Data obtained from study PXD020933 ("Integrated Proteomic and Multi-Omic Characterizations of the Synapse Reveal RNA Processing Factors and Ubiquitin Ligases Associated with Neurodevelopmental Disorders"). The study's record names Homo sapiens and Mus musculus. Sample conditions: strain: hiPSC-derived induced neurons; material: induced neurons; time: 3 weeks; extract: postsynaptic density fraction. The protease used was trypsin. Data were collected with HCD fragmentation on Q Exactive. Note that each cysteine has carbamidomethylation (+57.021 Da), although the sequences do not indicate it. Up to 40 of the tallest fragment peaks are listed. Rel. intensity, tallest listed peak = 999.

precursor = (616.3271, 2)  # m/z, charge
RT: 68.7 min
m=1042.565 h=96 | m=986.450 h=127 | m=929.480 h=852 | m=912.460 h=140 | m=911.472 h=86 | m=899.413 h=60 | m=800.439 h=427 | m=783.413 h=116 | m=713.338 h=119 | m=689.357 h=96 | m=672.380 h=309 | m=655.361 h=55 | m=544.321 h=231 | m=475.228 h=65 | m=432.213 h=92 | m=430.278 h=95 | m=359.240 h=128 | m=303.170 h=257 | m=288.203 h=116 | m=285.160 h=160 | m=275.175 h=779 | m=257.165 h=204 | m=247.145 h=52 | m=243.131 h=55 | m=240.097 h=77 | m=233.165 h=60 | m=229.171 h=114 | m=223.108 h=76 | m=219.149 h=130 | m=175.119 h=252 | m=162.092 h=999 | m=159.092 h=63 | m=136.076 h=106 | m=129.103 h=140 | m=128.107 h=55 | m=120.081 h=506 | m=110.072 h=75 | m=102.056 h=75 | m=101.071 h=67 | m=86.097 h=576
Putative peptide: [+42.0106]-FLEQQNAALR - 80%
Ions assigned: 175.119 (y1), 288.203 (y2), 359.240 (y3), 430.278 (y4), 544.321 (y5), 672.380 (y6), 800.439 (y7), 929.480 (y8), 1042.565 (y9), 303.170 (b2), 432.213 (b3), 783.413 (y7-NH3), 911.472 (y8-H2O), 912.460 (y8-NH3), 285.160 (b2-H2O), 162.092 (a1), 275.175 (a2), 86.097 (imm L/I), 101.071 (imm Q), 102.056 (imm E), 120.081 (imm F)